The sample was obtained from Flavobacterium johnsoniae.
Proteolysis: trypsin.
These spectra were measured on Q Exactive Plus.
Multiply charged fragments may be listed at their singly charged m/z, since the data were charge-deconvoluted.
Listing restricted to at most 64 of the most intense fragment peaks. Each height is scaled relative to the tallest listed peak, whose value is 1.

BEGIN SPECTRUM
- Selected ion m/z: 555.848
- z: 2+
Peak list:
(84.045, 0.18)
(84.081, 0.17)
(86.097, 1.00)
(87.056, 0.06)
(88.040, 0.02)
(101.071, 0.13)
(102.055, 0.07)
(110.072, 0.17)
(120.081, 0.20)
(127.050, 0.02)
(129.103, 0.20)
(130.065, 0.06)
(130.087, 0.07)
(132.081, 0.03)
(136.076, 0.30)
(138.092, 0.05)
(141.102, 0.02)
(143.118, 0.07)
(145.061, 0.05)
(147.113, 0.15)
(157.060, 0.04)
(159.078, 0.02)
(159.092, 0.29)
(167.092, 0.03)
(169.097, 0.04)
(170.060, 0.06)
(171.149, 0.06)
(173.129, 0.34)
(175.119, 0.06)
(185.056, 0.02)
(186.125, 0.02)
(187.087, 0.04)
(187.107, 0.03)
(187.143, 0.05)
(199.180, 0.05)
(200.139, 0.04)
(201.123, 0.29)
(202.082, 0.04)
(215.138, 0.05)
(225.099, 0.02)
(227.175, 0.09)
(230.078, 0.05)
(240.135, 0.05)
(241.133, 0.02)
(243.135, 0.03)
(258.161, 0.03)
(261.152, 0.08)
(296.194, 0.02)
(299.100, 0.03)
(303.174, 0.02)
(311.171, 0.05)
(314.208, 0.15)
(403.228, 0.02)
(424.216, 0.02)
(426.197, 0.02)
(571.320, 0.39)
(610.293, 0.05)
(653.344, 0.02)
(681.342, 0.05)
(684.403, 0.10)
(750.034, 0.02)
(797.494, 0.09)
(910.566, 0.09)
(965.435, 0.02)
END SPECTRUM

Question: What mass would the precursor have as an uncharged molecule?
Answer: Neutral mass = 2 × (m/z − 1.00728) = 1109.681 Da.

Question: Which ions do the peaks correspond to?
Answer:
147.113 → y(1) +K
261.152 → y(2) +N
403.228 → y(4) +AA
571.320 → y(6) +PA
684.403 → y(7) +I
797.494 → y(8) +L
910.566 → y(9) +L
201.123 → b(2) +TV
314.208 → b(3) +L
129.103 → y(1)-H2O
130.087 → y(1)-NH3
296.194 → b(3)-H2O
173.129 → a(2)
141.102 → internal PA-CO
169.097 → internal PA
199.180 → internal LL-CO
227.175 → internal LL
240.135 → internal PAA
311.171 → internal PAAA
84.081 → K-NH3 immonium
86.097 → L/I immonium
87.056 → N immonium

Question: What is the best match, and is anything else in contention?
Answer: TVLLIPAAANK (0.99)

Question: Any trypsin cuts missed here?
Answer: None present.

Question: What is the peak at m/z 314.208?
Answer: m/z 314.208, ion b(3), the first 3 residues (TVL), charge 1+.